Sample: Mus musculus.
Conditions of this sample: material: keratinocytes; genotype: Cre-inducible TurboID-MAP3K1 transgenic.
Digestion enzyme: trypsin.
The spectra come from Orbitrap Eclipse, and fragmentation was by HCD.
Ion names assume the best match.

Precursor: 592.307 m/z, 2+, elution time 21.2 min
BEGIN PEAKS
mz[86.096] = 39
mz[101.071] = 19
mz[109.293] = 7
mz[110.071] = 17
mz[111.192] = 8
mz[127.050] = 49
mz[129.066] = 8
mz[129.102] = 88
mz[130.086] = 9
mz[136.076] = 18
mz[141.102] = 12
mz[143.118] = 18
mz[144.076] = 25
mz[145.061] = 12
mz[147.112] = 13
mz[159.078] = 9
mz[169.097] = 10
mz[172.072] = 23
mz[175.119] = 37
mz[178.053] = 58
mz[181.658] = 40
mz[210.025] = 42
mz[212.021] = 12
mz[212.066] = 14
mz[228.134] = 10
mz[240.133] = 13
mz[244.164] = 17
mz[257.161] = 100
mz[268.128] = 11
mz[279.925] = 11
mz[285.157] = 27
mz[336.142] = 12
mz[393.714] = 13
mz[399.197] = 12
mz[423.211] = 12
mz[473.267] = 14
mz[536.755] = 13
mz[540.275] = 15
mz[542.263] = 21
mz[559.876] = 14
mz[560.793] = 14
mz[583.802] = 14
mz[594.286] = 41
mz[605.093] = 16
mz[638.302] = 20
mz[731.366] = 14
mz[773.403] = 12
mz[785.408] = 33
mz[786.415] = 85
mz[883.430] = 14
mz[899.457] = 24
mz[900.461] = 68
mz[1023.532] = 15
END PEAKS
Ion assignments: 147.112 (y1 +K), 244.164 (y2 +P), 785.408 (y8), 899.457 (y9 +N), 172.072 (b1 +(+57.02)-N), 285.157 (b2 +I), 399.197 (b3 +N), 129.102 (y1-H2O), 130.086 (y1-NH3), 268.128 (b2-NH3), 144.076 (a1), 257.161 (a2), 583.802 (parent-NH3 2+), 86.096 (imm(L/I))
Proposed peptide: (+57.02)-NINPSTANAPK, probability 80%; or none of these, probability 20%